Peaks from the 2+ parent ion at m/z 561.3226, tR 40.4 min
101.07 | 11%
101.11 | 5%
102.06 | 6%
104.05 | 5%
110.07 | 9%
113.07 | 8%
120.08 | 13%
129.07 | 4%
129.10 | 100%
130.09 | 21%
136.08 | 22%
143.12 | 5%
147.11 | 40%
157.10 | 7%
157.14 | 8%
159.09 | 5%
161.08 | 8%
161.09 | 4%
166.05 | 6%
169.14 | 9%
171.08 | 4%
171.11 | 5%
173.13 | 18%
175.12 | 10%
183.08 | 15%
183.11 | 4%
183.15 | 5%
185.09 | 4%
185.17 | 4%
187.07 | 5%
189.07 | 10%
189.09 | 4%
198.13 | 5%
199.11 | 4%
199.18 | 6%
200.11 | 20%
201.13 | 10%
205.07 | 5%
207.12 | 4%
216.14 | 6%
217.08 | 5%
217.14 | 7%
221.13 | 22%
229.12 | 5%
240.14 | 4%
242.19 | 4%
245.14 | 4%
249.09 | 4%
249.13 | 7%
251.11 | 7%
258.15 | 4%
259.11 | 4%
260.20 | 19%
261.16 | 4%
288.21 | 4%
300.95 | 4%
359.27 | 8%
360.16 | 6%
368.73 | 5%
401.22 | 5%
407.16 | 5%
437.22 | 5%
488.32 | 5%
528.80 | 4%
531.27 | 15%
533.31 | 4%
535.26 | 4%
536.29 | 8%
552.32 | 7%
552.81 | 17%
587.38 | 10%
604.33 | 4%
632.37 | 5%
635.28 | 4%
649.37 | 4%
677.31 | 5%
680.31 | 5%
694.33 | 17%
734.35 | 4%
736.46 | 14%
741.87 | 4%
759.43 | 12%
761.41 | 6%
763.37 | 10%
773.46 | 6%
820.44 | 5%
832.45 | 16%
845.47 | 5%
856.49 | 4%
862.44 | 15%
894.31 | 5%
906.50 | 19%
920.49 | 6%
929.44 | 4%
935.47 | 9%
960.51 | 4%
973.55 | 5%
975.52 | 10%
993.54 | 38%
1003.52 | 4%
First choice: KSFGDVEVLK
How sure: firm, 99%
Modifications: none
Molecular formula: C51H84N12O16
Theoretical neutral mass: 1120.6128 Da
Explained intensity: 42%
Cleavages seen: 8 of 9
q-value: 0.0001
From protein: Amino acid ABC transporter ATP-binding protein (RAK27_05965, A0AAW9K379)
Position in protein: 9-18
Measured neutral mass: 1120.631 Da
Order not fixed by the main ion series: G4-D5
Annotated peaks: a1 (101.11); imm E (102.06); imm F (120.08); y1-H2O (129.10); y1-NH3 (130.09); y1 (147.11); b2-H2O (198.13); b2-NH3 (199.11); b2 (216.14); y2-H2O (242.19); y2 (260.20); y3 (359.27); internal-SFGD (407.16); y4 (488.32); b5 (535.26); precursor-H2O++ (552.32); precursor-NH3++ (552.81); y5 (587.38); y7 (759.43); b7 (763.37); b8 (862.44); y8 (906.50); b9 (975.52); y9 (993.54)

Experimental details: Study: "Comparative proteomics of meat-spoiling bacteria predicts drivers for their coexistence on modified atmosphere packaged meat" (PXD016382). Digestion enzyme: trypsin. Spectra from Q Exactive HF-X, fragmentation method HCD.